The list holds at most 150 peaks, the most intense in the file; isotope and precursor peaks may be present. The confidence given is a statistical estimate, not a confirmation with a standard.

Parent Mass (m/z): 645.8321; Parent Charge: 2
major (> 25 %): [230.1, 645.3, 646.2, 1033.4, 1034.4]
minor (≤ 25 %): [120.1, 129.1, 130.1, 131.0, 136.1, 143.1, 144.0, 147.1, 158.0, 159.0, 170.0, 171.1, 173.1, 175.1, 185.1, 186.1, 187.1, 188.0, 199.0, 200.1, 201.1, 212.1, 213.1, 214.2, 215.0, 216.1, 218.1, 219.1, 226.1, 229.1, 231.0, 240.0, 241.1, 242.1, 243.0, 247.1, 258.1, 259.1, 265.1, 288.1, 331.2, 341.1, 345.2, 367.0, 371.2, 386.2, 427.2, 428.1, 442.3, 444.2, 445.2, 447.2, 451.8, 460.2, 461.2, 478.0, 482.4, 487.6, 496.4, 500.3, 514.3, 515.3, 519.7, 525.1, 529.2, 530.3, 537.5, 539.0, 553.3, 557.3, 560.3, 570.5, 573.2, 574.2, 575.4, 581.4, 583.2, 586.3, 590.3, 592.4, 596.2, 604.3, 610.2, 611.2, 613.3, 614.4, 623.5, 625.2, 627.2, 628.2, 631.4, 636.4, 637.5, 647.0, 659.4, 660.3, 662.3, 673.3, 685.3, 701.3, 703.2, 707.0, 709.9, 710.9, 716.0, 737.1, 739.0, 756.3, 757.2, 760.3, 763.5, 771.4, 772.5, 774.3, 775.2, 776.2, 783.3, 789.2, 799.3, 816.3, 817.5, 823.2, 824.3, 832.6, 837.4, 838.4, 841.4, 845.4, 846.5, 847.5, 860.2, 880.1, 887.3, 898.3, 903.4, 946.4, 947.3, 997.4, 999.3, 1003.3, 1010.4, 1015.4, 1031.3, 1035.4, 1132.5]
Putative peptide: (+57.02)-TVSTADAQELAK - fair
Neutral mass: 1289.650 Da
Assigned peaks:
ion	m/z
y(1)-H2O	129.1
a(1)	131.0
y(1)	147.1
y(2)-NH3	201.1
y(2)	218.1
a(2)	230.1
b(2)-H2O	240.0
b(2)	258.1
y(3)	331.2
b(3)	345.2
b(4)-H2O	428.1
y(4)	460.2
y(6)	659.4
y(6) M+1	660.3
b(7)-H2O	685.3
b(7)	703.2
y(7)-H2O	756.3
y(7)	774.3
y(7) M+1	775.2
y(8)	845.4
y(8) M+1	846.5
y(9)	946.4
y(9) M+1	947.3
y(10)-H2O	1015.4
y(10)	1033.4
y(10) M+1	1034.4
y(11)	1132.5

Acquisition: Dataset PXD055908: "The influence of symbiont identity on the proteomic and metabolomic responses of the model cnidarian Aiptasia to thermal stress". organism=Exaiptasia diaphana. Proteolytic enzyme: trypsin. Run on Orbitrap Fusion Lumos, fragmented with HCD. Low-resolution MS/MS; allow 0.5 m/z on fragment masses.